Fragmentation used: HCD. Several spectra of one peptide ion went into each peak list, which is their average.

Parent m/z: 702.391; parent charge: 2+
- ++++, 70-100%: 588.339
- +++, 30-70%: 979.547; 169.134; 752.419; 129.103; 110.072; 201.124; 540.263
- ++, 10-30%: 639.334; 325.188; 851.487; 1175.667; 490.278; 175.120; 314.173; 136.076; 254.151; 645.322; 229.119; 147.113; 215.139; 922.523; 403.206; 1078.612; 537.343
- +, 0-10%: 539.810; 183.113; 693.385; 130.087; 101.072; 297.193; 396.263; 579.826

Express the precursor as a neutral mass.
The expression (m/z − 1.00728) × 2 evaluates to 1402.767 Da.

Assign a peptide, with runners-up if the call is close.
EVPVGAVLVHNNR [confident, 99%]

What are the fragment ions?
* 175.120 = y1
* 403.206 = y3
* 540.263 = y4
* 639.334 = y5
* 752.419 = y6
* 851.487 = y7
* 922.523 = y8
* 979.547 = y9
* 490.278 = y9++
* 1078.612 = y10
* 539.810 = y10++
* 1175.667 = y11
* 588.339 = y11++
* 229.119 = b2
* 579.826 = y11-NH3++
* 201.124 = a2
* 693.385 = p-H2O++
* 254.151 = int. PVG
* 325.188 = int. PVGA
* 537.343 = int. PVGAVL
* 110.072 = H immonium

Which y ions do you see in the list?
y1, y3, y4, y5, y6, y7, y8, y9, y10 and y11.

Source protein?
tRNA-specific adenosine deaminase (tadA, P68398), residues 27 to 39.

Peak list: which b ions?
b2.

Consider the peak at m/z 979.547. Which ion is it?
m/z 979.547 is labelled y9, which refers to the last 9 residues (GAVLVHNNR), charge 1+.